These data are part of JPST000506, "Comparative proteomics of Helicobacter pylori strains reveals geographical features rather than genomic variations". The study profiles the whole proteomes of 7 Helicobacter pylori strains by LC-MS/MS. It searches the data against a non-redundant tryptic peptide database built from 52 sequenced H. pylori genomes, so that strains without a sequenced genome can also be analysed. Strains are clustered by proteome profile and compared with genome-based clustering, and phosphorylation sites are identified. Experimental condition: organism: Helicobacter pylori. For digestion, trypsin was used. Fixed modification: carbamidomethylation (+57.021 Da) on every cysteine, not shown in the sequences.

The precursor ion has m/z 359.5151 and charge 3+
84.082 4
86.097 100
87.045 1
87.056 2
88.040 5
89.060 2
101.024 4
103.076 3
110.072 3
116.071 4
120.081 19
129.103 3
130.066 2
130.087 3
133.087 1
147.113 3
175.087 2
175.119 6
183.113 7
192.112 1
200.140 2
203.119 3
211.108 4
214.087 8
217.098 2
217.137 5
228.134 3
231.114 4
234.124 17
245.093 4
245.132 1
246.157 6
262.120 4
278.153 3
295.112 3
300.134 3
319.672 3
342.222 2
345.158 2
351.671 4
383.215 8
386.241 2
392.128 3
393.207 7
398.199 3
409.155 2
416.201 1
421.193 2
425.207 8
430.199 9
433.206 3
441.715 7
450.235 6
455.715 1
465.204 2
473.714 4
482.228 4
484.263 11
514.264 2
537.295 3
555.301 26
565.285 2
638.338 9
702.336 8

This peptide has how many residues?
The peptide is 9 residues long.

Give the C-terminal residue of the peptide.
R, arginine.

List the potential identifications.
INFM[Oxidation]ATHAR (almost certain, 99%)

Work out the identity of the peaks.
86.10 -> L/I immonium, 555.30 -> y5, 120.08 -> F immonium, 234.12 -> y4-NH3²⁺, 484.26 -> y4, 638.34 -> y6-CH4SO, 425.21 -> y7²⁺, 383.22 -> y3, 702.34 -> y6, 393.21 -> y7-CH4SO²⁺, 246.16 -> y2, 175.12 -> y1, 351.67 -> y6²⁺, 473.71 -> y8-NH3²⁺, 262.12 -> int. NF, 482.23 -> y8²⁺, 211.11 -> b2-NH3, 110.07 -> H immonium, 295.11 -> int. FM[Oxidation], 228.13 -> b2, 319.67 -> y6-CH4SO²⁺, 278.15 -> y5²⁺, 537.30 -> y5-H2O, 87.06 -> N immonium, 409.16 -> int. NFM[Oxidation], 200.14 -> a2, 192.11 -> y3²⁺

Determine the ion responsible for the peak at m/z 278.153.
m/z 278.153 = y5²⁺; the last 5 residues (ATHAR), charge 2+.